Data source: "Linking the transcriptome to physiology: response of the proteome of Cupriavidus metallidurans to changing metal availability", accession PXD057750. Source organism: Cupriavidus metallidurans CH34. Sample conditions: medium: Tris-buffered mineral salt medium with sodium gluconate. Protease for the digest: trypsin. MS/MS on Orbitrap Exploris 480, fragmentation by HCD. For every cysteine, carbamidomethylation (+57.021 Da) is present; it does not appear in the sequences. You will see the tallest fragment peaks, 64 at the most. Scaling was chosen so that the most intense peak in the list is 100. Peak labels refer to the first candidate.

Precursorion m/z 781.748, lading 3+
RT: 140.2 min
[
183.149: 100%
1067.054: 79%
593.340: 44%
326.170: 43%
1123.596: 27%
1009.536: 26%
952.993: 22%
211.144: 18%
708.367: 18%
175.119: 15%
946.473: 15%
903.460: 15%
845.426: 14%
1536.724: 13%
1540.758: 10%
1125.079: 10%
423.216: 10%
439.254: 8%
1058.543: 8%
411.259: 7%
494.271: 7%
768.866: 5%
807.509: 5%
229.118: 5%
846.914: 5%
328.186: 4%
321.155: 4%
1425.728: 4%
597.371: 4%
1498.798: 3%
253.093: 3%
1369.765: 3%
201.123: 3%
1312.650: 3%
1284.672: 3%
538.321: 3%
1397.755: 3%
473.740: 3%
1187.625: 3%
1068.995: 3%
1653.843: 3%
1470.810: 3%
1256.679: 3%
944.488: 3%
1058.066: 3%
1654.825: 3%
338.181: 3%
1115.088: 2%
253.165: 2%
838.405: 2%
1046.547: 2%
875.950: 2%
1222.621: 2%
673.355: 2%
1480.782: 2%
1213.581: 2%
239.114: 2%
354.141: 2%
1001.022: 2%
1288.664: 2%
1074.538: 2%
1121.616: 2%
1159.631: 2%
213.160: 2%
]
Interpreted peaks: y_1 at 175.12 | a_2 at 183.15 | int ID-CO at 201.12 | b_2 at 211.14 | int IV at 213.16 | int ID at 229.12 | int TH at 239.11 | int HD at 253.09 | y_2-NH3 at 321.16 | b_3 at 326.17 | int DIV at 328.19 | y_2 at 338.18 | int THD at 354.14 | a_4 at 411.26 | y_7++ at 423.22 | b_4 at 439.25 | y_8++ at 473.74 | y_4 at 494.27 | b_5 at 538.32 | y_5 at 593.34 | y_17+++ at 673.36 | y_6 at 708.37 | y_13++ at 768.87 | b_7 at 807.51 | y_14-NH3++ at 838.41 | y_7 at 845.43 | y_14++ at 846.91 | b_15++ at 875.95 | y_15++ at 903.46 | y_16-NH3++ at 944.49 | y_8 at 946.47 | y_16++ at 952.99 | y_17-NH3++ at 1001.02 | y_17++ at 1009.54 | y_18-NH3++ at 1058.54 | y_18++ at 1067.05 | b_10 at 1121.62 | y_19++ at 1123.60 | y_10 at 1222.62 | a_11 at 1256.68 | b_11 at 1284.67 | a_12 at 1369.77 | b_12 at 1397.76 | a_13 at 1470.81 | b_13 at 1498.80 | y_13 at 1536.72
Peptide matches:
1. PIDIVLRPGCYLTHDVGVYR (99%)
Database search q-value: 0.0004 | From protein: Enzyme (Rmet_4770, Q1LDZ4) | Precursor neutral mass: 2342.222 Da | Order not fixed by the main ion series: P8-C10, G17-V18